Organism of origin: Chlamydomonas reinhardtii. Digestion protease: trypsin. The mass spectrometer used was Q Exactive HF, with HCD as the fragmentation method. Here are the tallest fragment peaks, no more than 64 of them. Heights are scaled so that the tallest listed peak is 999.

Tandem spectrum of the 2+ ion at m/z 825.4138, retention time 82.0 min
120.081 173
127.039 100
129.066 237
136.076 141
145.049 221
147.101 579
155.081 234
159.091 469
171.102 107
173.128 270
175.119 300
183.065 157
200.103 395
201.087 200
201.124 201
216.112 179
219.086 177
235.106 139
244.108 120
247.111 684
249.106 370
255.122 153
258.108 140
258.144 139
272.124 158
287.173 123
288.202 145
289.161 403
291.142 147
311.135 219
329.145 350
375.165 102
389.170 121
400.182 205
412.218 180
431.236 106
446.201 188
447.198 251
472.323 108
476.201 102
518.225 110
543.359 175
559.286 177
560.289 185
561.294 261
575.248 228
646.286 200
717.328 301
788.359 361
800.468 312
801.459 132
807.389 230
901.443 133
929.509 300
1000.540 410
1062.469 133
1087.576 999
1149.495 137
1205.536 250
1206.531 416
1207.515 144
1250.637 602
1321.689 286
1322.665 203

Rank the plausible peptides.
AGAEAYSAEQEAAILR (confidence 0.99)

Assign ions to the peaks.
175.119 [y1]; 288.202 [y2]; 472.323 [y4]; 543.359 [y5]; 800.468 [y7]; 929.509 [y8]; 1000.540 [y9]; 1087.576 [y10]; 1250.637 [y11]; 129.066 [b2]; 200.103 [b3]; 329.145 [b4]; 400.182 [b5]; 311.135 [b4-H2O]; 258.108 [internal GAE]; 272.124 [internal AEA]; 136.076 [imm. Y]